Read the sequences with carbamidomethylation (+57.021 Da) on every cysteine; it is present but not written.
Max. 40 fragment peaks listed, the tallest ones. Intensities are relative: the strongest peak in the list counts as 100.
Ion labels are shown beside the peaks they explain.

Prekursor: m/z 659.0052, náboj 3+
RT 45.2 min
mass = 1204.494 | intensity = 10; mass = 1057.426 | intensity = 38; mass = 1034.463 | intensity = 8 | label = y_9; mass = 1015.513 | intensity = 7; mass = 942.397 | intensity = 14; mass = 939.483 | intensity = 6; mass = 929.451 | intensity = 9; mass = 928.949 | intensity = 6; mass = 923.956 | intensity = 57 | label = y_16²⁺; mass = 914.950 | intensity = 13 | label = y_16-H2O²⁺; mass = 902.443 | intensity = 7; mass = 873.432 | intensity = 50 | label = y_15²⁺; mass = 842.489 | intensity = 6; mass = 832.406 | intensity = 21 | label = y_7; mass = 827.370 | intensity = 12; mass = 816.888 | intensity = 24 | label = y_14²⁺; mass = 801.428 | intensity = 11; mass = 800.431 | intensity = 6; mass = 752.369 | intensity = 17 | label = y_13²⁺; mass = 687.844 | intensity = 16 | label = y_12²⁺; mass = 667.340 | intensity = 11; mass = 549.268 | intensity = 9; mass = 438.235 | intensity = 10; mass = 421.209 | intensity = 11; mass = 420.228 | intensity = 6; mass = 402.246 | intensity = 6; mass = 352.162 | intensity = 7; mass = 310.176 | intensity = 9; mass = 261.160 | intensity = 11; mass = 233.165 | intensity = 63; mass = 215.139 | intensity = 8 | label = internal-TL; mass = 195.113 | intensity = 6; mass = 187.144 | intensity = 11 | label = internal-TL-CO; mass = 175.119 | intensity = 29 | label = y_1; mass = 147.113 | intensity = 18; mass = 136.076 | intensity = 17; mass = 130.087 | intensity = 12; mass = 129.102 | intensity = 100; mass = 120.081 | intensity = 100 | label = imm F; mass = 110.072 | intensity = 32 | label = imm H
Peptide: KTLEEAIRSDTSGHFQR
Estimated confidence: 99%
Next best: none
Share of listed intensity explained: 47% | Cleavages seen: 8 of 16 | Protein: Annexin A11 (ANXA11, P50995) | Location: 320-336 | Taxon: Homo sapiens

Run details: The sample derives from Homo sapiens. Recorded for this sample: material: primary fibroblasts; treatment: interleukin 1-beta; extract: cytoplasmic fraction; method: Q Exactive, data-dependent, label-free. Peptides were generated by digestion with trypsin. The peptide ions were fragmented by HCD.